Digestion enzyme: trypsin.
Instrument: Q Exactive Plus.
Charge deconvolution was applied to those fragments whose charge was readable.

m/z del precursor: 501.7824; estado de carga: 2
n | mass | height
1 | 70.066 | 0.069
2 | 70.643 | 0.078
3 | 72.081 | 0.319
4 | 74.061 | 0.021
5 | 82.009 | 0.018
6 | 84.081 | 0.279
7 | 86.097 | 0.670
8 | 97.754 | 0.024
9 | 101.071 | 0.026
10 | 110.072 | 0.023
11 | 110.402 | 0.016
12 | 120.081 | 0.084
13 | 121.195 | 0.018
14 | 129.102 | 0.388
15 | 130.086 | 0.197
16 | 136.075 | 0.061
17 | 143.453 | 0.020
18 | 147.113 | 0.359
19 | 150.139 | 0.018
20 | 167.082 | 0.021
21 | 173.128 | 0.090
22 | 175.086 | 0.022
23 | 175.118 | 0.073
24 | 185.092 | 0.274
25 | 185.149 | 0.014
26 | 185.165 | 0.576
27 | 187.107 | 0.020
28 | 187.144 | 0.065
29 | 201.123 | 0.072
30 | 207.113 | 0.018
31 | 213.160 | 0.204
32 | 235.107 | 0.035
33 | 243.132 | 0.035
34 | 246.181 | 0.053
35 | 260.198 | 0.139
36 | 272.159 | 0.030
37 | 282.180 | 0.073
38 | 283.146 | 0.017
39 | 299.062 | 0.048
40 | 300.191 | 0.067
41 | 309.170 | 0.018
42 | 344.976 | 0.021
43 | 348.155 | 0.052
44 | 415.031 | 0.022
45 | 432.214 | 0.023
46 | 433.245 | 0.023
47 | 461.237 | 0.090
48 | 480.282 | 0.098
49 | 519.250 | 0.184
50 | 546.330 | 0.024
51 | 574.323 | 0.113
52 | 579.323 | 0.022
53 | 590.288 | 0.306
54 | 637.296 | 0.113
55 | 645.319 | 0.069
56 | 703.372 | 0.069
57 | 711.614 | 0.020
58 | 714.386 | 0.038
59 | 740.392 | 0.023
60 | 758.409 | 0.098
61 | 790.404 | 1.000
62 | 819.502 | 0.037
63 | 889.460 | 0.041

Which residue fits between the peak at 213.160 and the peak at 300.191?
The residue mass of serine (S) is 87.032, which matches the gap of 87.031.

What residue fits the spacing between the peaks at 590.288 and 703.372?
The step is 113.084; leucine or isoleucine (L/I) has residue mass 113.084 and matches it.

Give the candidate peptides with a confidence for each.
LVSLASGAER
Confidence: 99%

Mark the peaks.
m/z 175.118: y1+ +R
m/z 519.250: y5+
m/z 590.288: y6+ +A
m/z 703.372: y7+ +L
m/z 790.404: y8+ +S
m/z 213.160: b2+ +LV
m/z 300.191: b3+ +S
m/z 282.180: b3-H2O+
m/z 185.165: a2+
m/z 173.128: SL-CO internal
m/z 187.107: VS internal
m/z 201.123: SL internal
m/z 272.159: SLA internal
m/z 72.081: immonium V
m/z 86.097: immonium L/I

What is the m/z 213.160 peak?
m/z 213.160 represents b2+, namely the first 2 residues (LV), charge 1+.

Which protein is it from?
TonB-linked outer membrane protein, SusC/RagA family (SAMN05444388_11739, A0A1M5VFT2), residues 762 to 771.

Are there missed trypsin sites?
No.